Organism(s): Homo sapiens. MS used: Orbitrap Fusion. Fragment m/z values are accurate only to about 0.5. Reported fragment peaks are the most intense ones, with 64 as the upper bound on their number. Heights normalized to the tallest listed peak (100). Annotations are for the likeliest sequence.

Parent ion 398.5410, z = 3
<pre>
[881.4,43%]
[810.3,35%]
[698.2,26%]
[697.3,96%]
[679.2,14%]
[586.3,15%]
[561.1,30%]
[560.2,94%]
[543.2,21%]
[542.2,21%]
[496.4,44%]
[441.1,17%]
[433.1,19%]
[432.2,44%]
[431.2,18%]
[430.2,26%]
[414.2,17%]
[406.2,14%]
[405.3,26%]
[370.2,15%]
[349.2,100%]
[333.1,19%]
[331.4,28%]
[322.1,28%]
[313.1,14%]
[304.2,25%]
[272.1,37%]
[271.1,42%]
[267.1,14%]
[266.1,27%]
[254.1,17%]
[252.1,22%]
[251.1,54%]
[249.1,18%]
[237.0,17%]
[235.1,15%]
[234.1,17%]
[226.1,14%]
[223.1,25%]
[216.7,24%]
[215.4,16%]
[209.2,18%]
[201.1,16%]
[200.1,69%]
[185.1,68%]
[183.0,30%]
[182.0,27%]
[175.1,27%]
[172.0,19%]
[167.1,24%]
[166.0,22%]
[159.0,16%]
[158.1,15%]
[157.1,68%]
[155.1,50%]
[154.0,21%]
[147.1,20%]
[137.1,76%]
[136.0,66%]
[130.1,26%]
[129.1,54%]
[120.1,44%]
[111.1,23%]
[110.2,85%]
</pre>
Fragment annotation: 272.1 = y2; 432.2 = y3; 216.7 = y3²⁺; 560.2 = y4; 697.3 = y5; 349.2 = y5²⁺; 810.3 = y6; 271.1 = y6³⁺; 881.4 = y7; 441.1 = y7²⁺; 313.1 = b3; 249.1 = b5²⁺; 254.1 = y2-H2O; 414.2 = y3-H2O; 542.2 = y4-H2O; 157.1 = a2; 167.1 = b2-H2O or y1-H2O; 185.1 = y1 or b2; 110.2 = imm H; 561.1 = y4 13C; 698.2 = y5 13C
Interpretation: LAQALHQC[Carbamidomethyl]SR[Label:13C(6)15N(4)], high, 99%
Modified residues: carbamidomethylation on C8 and a heavy SILAC label on R10
Calculated monoisotopic mass: 1192.6010 Da
Mass error: +0.1 ppm
Matched intensity: 44%
Bonds covered: 6 of 9
From protein: Receptor-interacting serine/threonine-protein kinase 1 (RIPK1, Q13546)
Protein positions: 649-658
Order not shown by the fragments: L1-Q3, S9-R10